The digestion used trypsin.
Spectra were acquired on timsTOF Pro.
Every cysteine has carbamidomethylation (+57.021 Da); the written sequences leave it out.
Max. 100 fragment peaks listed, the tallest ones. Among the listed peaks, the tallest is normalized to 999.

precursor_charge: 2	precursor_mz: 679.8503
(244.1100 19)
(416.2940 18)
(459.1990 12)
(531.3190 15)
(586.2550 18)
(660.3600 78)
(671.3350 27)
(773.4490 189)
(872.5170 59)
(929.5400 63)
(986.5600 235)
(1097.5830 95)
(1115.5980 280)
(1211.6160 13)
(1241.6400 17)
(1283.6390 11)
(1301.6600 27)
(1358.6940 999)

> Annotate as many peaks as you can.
{"416.2940": "y3 +LKR", "531.3190": "y4 +D", "660.3600": "y5 +E", "773.4490": "y6 +L", "872.5170": "y7 +V", "929.5400": "y8 +G", "986.5600": "y9 +G", "1115.5980": "y10 +E", "1301.6600": "y11 +W", "244.1100": "b2 +GW", "586.2550": "b6", "1097.5830": "y10-H2O", "671.3350": "p-NH3(2+)", "1358.6940": "p"}

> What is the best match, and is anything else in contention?
GWEGGVLEDLKR
Posterior probability: 99%

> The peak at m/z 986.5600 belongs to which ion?
That peak, m/z 986.5600, is y9: the last 9 residues (GGVLEDLKR), charge 1+.